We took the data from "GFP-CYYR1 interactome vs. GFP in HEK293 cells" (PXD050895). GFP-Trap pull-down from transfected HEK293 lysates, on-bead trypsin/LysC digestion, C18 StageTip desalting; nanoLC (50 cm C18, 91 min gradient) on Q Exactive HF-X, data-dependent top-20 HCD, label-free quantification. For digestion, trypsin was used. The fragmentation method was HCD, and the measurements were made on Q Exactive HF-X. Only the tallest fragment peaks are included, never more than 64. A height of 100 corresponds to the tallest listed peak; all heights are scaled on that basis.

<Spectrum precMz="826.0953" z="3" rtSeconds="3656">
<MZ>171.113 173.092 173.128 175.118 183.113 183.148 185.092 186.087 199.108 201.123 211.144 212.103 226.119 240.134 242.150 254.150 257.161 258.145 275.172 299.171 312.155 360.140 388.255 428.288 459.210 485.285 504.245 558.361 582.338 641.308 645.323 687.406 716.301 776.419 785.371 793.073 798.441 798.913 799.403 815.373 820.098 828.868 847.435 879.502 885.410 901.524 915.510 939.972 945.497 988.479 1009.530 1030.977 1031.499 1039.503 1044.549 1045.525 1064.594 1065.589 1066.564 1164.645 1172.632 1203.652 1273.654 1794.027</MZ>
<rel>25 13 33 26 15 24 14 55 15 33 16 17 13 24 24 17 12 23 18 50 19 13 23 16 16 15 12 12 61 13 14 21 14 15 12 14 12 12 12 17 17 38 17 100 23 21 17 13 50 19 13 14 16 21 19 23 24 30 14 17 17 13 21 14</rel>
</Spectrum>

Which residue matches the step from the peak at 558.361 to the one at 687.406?
Gap: 129.045 | Match: glutamate (E) | Residue mass: 129.043

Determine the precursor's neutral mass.
2475.264 Da [(m/z − 1.00728) × 3].

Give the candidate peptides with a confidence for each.
VTEEKPYDKITQEDIEGILQK
Posterior probability: 0.99

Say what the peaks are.
275.17 is y2 | 388.26 is y3 | 558.36 is y5 | 687.41 is y6 | 915.51 is y8 | 1044.55 is y9 | 1172.63 is y10 | 1273.65 is y11 | 945.50 is y16++ | 1009.53 is y17++ | 793.07 is y20+++ | 201.12 is b2 | 459.21 is b4 | 847.44 is b7 | 988.48 is b17++ | 257.16 is y2-H2O | 258.15 is y2-NH3 | 183.11 is b2-H2O | 312.16 is b3-H2O | 173.13 is a2 | 820.10 is prec-H2O+++ | 360.14 is internal TEE | 504.25 is internal KPYD